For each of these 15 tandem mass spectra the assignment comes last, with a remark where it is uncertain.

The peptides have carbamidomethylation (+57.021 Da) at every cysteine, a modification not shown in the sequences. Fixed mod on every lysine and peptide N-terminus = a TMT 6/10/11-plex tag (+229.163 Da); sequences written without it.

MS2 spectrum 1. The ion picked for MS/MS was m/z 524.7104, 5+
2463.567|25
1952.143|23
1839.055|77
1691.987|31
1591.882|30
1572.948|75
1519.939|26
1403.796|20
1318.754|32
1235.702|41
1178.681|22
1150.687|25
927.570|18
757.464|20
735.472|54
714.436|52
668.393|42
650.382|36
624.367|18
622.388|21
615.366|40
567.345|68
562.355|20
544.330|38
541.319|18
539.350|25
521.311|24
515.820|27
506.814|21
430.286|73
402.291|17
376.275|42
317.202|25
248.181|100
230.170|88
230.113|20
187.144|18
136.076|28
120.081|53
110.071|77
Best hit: ALGTEVIQLFPEKGNMGK 60%
Neutral mass: 2618.516 Da
Fragment matches:
ion	m/z
tag ion	230.170
Imm-F	120.081
y1	376.275
y8	1318.754
prec-NH3 5+	521.311

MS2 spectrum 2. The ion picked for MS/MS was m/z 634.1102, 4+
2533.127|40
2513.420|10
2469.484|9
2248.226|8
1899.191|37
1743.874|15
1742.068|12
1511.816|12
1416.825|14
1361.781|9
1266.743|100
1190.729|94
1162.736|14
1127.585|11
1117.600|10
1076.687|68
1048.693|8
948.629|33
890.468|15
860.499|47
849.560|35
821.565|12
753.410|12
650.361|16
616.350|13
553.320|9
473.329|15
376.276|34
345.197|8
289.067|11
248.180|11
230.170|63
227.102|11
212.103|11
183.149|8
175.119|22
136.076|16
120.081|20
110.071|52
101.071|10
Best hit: KYVVQNPEQEPLSQFLR 99%
Mods: only the fixed ones | Molecular formula: C110[13C]8H187N27[15N]2O32 | Protein's organism: Homo sapiens | Neutral mass: 2532.412 Da
Fragment matches:
ion	m/z
b6	1190.729
b5	1076.687
tag ion	230.170
y7	860.499
b3	849.560
b4	948.629
y1	175.119
Imm-F	120.081
y5	650.361
Imm-Y	136.076
a6	1162.736
b8	1416.825
a3	821.565
internal PE	227.102
internal NP	212.103
Imm-Q	101.071
y9	1117.600
a5	1048.693

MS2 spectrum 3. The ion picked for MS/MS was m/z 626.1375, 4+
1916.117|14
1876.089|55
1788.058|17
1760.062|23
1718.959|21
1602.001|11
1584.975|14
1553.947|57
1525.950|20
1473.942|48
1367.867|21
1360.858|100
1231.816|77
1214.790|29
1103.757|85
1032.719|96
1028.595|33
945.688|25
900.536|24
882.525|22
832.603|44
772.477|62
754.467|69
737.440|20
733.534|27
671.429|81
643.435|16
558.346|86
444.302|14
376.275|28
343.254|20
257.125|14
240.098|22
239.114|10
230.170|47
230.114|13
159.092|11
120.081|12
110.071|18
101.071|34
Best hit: ITNLTQQLEQASIVKK 99%
Mods: only the fixed ones | Molecular formula: C103[13C]12H200N25[15N]3O32 | Protein's organism: Homo sapiens | Neutral mass: 2500.521 Da
Fragment matches:
ion	m/z
y8	1360.858
y5	1032.719
b3	558.346
y6	1103.757
b4	671.429
y7	1231.816
b5-H2O	754.467
b5	772.477
y9	1473.942
tag ion	230.170
y3	832.603
Imm-Q	101.071
b7	1028.595
y7-NH3	1214.790
y1	376.275
y2	733.534
y4	945.688
b6	900.536
b6-H2O	882.525
b1	343.254
a4	643.435
b2	444.302
y10-NH3	1584.975
internal QQ	257.125
internal TQ	230.114
y10	1602.001

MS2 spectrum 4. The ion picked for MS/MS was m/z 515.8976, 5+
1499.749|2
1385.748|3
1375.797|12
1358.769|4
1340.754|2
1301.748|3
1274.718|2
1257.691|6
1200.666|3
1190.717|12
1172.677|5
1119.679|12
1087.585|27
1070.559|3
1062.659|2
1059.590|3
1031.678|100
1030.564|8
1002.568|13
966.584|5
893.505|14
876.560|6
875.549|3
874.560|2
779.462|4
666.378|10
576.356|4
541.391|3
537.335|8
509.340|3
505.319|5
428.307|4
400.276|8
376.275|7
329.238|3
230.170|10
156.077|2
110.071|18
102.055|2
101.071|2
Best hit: VAHEINHGIGQAGKEAEK 99%
Mods: only the fixed ones | Molecular formula: C104[13C]12H190N29[15N]3O33 | Protein's organism: Homo sapiens | Neutral mass: 2574.452 Da
Fragment matches:
ion	m/z
b8	1087.585
Imm-H	110.071
b6	893.505
a7	1002.568
y6	1119.679
y7	1190.717
y9	1375.797
b4	666.378
tag ion	230.170
b7	1030.564
b3	537.335
b2	400.276
y1	376.275
b10	1257.691
a9	1172.677
y2	505.319
y9-NH3	1358.769
b5	779.462
y3	576.356
b1	329.238
b8-NH3	1070.559
b9	1200.666
a8	1059.590
y8-NH3	1301.748
a3	509.340
b11	1385.748
y5	1062.659
Imm-Q	101.071
Imm-E	102.055

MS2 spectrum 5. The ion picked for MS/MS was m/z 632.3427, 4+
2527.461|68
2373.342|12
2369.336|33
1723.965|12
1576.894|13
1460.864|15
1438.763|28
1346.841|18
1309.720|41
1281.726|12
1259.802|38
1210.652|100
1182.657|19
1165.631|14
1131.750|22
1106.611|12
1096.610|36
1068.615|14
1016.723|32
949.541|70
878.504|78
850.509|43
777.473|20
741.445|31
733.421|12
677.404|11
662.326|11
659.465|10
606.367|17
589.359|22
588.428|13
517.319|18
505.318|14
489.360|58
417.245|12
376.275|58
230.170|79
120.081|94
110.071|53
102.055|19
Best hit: SSLIFSTSQAEGAAGAAAATEK 90%
Mods: only the fixed ones | Molecular formula: C103[13C]8H182N26[15N]2O38 | Protein's organism: Homo sapiens | Neutral mass: 2525.342 Da
Fragment matches:
ion	m/z
Imm-F	120.081
tag ion	230.170
y1	376.275
b5	777.473
Imm-E	102.055
b3	517.319
y3	606.367
y2	505.318
y4	677.404

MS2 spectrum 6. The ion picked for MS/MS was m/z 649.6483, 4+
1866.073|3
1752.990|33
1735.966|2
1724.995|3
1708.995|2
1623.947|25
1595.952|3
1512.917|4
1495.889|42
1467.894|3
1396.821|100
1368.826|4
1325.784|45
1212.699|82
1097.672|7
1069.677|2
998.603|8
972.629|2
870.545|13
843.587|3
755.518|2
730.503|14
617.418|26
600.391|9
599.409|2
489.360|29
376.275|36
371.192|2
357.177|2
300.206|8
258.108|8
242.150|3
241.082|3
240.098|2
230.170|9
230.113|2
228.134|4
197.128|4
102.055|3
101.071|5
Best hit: APKDQVDIAVQELLQLK 99%
Mods: only the fixed ones | Molecular formula: C109[13C]12H206N25[15N]3O33 | Protein's organism: Homo sapiens | Neutral mass: 2594.564 Da
Fragment matches:
ion	m/z
b9	1396.821
b7	1212.699
b8	1325.784
b10	1495.889
y1	376.275
b12	1752.990
y2	489.360
y3	617.418
b11	1623.947
y4	730.503
b4	870.545
tag ion	230.170
b5	998.603
internal QE	258.108
b6	1097.672
Imm-Q	101.071
a9	1368.826
internal QV	228.134
a10	1467.894
Imm-E	102.055
a12	1724.995
internal LQ	242.150
a11	1595.952
y5	843.587
b13	1866.073
b12-NH3	1735.966
a6	1069.677
y13-NH3	1708.995
internal VQE	357.177
internal QE-H2O	240.098
internal QE-CO	230.113
y3-H2O	599.409
y6	972.629
internal QEL	371.192
b3	755.518

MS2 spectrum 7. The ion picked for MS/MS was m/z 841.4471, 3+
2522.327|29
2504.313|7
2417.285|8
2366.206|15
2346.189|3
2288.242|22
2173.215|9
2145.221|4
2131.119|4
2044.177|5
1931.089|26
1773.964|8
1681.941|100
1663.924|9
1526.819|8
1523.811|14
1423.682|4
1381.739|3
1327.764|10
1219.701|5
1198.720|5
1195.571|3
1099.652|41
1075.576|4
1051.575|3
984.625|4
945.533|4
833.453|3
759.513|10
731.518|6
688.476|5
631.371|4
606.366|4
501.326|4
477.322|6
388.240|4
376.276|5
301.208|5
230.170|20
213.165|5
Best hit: TKAPQDVEMKDLEDES 99%
Mods: only the fixed ones | Molecular formula: C99[13C]12H183N22[15N]3O38S | Protein's organism: Homo sapiens | Neutral mass: 2521.319 Da
Fragment matches:
ion	m/z
b6	1099.652
prec	2522.327
b11	1931.089
b14	2288.242
tag ion	230.170
b3	759.513
b8	1327.764
b13	2173.215
b15	2417.285
a3	731.518
b2	688.476
b7	1198.720
b12	2044.177
b5	984.625
y10	1423.682
a13	2145.221
y8	1195.571

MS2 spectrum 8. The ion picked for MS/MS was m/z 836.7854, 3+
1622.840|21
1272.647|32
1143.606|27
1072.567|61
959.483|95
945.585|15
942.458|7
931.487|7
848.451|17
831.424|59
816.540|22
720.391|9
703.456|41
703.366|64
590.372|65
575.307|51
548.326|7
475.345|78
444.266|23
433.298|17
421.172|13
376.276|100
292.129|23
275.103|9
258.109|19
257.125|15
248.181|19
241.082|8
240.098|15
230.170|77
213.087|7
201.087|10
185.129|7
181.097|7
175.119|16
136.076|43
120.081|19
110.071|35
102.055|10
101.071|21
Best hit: DVMQQQLAEYQELLDVK 99%
Mods: only the fixed ones | Molecular formula: C105[13C]8H184N24[15N]2O35S | Protein's organism: Homo sapiens | Neutral mass: 2507.334 Da
Fragment matches:
ion	m/z
y1	376.276
b6	959.483
y2	475.345
tag ion	230.170
y3	590.372
b4	703.366
b7	1072.567
b5	831.424
b3	575.307
Imm-Y	136.076
y4	703.456
b9	1272.647
b8	1143.606
b2	444.266
internal YQ	292.129
y5	816.540
Imm-Q	101.071
internal QE	258.109
y6	945.585
internal QQ	257.125
internal QE-H2O	240.098
internal EYQ	421.172
Imm-E	102.055
internal AE	201.087
b6-NH3	942.458
a6	931.487
internal LA	185.129

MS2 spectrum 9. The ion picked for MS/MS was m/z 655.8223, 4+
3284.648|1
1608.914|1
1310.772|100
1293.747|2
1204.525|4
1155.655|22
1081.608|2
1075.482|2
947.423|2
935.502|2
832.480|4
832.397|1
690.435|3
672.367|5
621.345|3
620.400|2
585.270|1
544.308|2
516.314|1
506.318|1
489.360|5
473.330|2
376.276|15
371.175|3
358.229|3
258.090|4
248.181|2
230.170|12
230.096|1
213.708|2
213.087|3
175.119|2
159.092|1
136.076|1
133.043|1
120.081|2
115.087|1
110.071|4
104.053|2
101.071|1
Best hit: QWQCDQEPCLVDPDMIK 99%
Mods: only the fixed ones | Molecular formula: C107[13C]8H180N26[15N]2O35S3 | Protein's organism: Homo sapiens | Neutral mass: 2619.260 Da
Fragment matches:
ion	m/z
y1	376.276
tag ion	230.170
y2	489.360
b3	672.367
b7	1204.525
y5	832.480
internal PCL	371.175
b1	358.229
b2	544.308
y3	620.400
b5	947.423
Imm-M	104.053
b6	1075.482
internal PCLVD	585.270
a2	516.314
b4	832.397
Imm-C(cam)	133.043
Imm-W	159.092
Imm-Q	101.071

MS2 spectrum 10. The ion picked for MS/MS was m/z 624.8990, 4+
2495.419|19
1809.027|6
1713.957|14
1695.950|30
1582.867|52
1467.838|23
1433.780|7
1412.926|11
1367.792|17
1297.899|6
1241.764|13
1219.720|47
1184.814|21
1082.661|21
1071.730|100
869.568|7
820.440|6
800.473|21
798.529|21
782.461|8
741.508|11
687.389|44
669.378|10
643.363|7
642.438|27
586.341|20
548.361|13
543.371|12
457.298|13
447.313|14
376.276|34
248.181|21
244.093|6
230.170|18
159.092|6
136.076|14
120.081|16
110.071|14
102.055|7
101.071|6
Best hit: VTLVVGASQDIIPQLKK 99%
Mods: only the fixed ones | Molecular formula: C106[13C]12H205N24[15N]3O30 | Protein's organism: Homo sapiens | Neutral mass: 2495.567 Da
Fragment matches:
ion	m/z
y5	1071.730
y1	376.276
b4	642.438
y6	1184.814
b6	798.529
tag ion	230.170
b3	543.371
y8	1412.926
b5	741.508
b7	869.568
y7	1297.899
Imm-Q	101.071

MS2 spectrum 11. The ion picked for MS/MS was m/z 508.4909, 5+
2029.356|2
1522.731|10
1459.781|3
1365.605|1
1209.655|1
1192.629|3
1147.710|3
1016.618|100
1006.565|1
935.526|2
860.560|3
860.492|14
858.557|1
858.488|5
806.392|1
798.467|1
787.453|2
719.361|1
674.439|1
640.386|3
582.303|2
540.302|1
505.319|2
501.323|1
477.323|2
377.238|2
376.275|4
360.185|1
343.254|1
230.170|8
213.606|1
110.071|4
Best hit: LGQGVNHAADQAGKEVEK 90%
Mods: only the fixed ones | Molecular formula: C101[13C]12H187N28[15N]3O34 | Protein's organism: Homo sapiens | Neutral mass: 2537.418 Da
Fragment matches:
ion	m/z
tag ion	230.170
y1	376.275
Imm-H	110.071
b10	1192.629
y6	1147.710
y2	505.319
b7	935.526
b8	1006.565
b1	343.254
b6	798.467

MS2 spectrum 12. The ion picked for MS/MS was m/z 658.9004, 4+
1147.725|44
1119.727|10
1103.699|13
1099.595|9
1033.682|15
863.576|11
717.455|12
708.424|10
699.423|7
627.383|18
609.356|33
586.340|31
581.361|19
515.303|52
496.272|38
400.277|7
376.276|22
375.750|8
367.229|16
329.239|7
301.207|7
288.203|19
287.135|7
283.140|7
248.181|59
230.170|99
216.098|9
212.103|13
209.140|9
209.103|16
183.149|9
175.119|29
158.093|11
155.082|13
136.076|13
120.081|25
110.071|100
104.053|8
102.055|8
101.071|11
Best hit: HEIVQTLSLKDGLIPLEIR 90%
Mods: only the fixed ones | Molecular formula: C114[13C]8H208N28[15N]2O33 | Protein's organism: Homo sapiens | Neutral mass: 2631.572 Da
Fragment matches:
ion	m/z
Imm-H	110.071
tag ion	230.170
b2	496.272
b3	609.356
y1	175.119
y2	288.203
a3	581.361
y5	627.383
b1	367.229
y1-NH3	158.093
Imm-Q	101.071
b4	708.424
Imm-E	102.055

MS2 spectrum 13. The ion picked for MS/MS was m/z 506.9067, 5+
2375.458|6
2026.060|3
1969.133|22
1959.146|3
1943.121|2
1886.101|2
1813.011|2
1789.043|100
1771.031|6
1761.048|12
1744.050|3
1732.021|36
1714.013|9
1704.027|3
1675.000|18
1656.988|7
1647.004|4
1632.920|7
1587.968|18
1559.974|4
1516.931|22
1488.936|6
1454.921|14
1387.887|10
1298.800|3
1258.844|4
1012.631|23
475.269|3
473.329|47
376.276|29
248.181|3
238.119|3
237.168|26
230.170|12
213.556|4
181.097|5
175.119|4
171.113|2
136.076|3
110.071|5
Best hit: KVSKQEEASGGPTAPK 99%
Mods: only the fixed ones | Molecular formula: C100[13C]16H196N24[15N]4O33 | Protein's organism: Homo sapiens | Neutral mass: 2529.497 Da
Fragment matches:
ion	m/z
b11	1789.043
y2	473.329
b10	1732.021
y1	376.276
y2 2+	237.168
b7	1516.931
b13-H2O	1969.133
b8	1587.968
b9	1675.000
tag ion	230.170
a11	1761.048
b6	1387.887
b10-H2O	1714.013
b9-H2O	1656.988
a7	1488.936
b11-H2O	1771.031
a9	1647.004
a8	1559.974
b5	1258.844
a10	1704.027
b12	1886.101

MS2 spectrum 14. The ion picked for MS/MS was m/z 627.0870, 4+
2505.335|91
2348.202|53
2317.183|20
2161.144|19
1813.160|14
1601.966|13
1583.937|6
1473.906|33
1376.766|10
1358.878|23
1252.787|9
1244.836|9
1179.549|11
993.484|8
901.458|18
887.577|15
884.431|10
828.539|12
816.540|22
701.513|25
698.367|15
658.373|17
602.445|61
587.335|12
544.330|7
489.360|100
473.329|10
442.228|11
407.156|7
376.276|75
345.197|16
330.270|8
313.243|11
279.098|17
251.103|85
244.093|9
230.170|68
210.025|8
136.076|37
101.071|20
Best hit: DQREEELGEYYMKK 60%
Neutral mass: 2504.319 Da
Fragment matches:
ion	m/z
prec	2505.335
y1	376.276
tag ion	230.170
Imm-Y	136.076
Imm-Q	101.071
y13	2161.144
b1	345.197
y5-NH3 2+	587.335
y7	1376.766

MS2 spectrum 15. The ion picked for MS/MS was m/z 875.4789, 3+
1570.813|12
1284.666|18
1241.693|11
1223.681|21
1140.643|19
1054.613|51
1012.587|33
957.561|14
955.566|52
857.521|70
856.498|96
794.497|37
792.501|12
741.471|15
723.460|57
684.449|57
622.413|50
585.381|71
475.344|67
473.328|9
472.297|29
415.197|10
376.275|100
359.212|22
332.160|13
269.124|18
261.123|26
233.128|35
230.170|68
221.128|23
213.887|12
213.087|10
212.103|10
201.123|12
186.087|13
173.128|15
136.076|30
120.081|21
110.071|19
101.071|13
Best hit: EILVGDVGQTVDDPYATFVK 99%
Mods: only the fixed ones | Molecular formula: C114[13C]8H192N24[15N]2O37 | Protein's organism: Homo sapiens | Neutral mass: 2623.415 Da
Fragment matches:
ion	m/z
y1	376.275
b6	856.498
b3	585.381
tag ion	230.170
y2	475.344
b4	684.449
y4	723.460
b7	955.566
y7	1054.613
y3	622.413
y5	794.497
internal PY-CO	233.128
b8	1012.587
Imm-Y	136.076
b2	472.297
internal PY	261.123
b1	359.212
Imm-F	120.081
b10-H2O	1223.681
b9	1140.643
y9	1284.666
b5	741.471
internal TV-CO	173.128
y6	957.561
internal GQ	186.087
Imm-Q	101.071
internal PYA	332.160
b13	1570.813
internal TV	201.123
b10	1241.693
internal DP	213.087

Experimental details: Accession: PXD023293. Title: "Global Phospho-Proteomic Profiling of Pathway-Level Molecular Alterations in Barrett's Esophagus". The sample was taken from Homo sapiens. The digesting enzyme was trypsin. Instrument for these spectra: Q Exactive HF-X. The software merged each recognised isotope cluster into one peak at charge 1.